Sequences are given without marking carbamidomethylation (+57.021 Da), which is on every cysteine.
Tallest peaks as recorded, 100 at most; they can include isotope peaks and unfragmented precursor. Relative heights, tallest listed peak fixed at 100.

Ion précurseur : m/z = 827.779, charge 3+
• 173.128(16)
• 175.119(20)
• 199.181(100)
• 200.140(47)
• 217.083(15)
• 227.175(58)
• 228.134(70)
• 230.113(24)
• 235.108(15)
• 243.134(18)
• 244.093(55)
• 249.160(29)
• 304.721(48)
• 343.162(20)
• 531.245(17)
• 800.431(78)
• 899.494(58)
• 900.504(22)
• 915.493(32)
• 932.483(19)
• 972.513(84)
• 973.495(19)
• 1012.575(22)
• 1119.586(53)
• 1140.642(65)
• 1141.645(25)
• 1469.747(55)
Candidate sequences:
1. LLNEATGSLLDDVQLVNTLHTSK	high, 90%
Modifications: none
Chemical formula: C107H181N29O38
Monoisotopic mass: 2480.3122 Da
Organism: Homo sapiens
Peak annotations: 199.181 is a2, 800.431 is y7, 228.134 is LN internal, 1140.642 is y10, 227.175 is b2, 899.494 is b9, 1469.747 is b14, 244.093 is NE internal, 1119.586 is y21-17(2+), 200.140 is LN-28 internal, 1141.645 is y10+i, 230.113 is ATG internal, 1012.575 is b10, 900.504 is b9+i, 343.162 is DVQ internal

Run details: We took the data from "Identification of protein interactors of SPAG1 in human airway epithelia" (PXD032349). organism=Homo sapiens. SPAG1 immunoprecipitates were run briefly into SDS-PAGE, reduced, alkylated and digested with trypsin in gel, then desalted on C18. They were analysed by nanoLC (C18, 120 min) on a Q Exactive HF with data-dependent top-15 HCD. Proteins were proteolysed with trypsin. Fragmentation was carried out by HCD, with Q Exactive HF as the instrument.